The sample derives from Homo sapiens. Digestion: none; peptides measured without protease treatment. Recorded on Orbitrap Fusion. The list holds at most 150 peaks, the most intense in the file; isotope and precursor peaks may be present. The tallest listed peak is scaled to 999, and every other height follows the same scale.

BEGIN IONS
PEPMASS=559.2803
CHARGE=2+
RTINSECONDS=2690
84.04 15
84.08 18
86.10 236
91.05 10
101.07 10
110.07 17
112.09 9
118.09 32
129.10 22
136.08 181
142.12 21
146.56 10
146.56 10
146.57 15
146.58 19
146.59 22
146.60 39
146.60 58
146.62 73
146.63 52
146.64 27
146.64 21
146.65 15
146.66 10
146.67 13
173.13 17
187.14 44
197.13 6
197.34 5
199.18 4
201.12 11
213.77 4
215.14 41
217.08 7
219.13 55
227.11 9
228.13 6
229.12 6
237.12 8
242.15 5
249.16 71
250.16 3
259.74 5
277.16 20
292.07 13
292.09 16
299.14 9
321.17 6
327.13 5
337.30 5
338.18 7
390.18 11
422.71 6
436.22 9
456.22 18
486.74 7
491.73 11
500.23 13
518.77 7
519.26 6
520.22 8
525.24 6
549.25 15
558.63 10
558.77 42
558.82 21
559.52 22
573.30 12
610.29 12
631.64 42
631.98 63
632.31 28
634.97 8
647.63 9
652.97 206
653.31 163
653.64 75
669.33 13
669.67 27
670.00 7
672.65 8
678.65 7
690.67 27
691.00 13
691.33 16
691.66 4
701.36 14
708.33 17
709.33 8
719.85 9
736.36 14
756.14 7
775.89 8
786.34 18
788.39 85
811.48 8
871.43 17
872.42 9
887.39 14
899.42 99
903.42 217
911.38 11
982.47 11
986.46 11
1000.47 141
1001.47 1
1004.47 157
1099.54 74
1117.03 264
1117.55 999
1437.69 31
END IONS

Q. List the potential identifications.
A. ITDSRYYTV, probability 99%

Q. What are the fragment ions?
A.
| m/z | ion |
|---|---|
| 86.10 | imm(L/I) |
| 112.09 | imm(R-NH3) |
| 118.09 | y1+ |
| 136.08 | imm(Y) |
| 187.14 | a2+ |
| 197.13 | b2-H2O+ |
| 201.12 | y2-H2O+ |
| 215.14 | b2+ |
| 219.13 | y2+ |
| 491.73 | b8-H2O++ |
| 573.30 | b5+ |
| 701.36 | y5+ |
| 736.36 | b6+ |
| 788.39 | y6+ |
| 871.43 | a7+ |
| 899.42 | b7+ |
| 903.42 | y7+ |
| 982.47 | b8-H2O+ |
| 986.46 | y8-H2O+ |
| 1000.47 | b8+ |
| 1001.47 | b8+ 13C |
| 1004.47 | y8+ |
| 1117.55 | prec+ |

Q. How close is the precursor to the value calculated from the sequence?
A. The deviation from the calculated m/z of 559.2798 is +0.8 ppm.

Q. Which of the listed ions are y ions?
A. y1, y2, y5, y6, y7 and y8.

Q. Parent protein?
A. Neogenin (NEO1, Q92859), residues 885 to 893.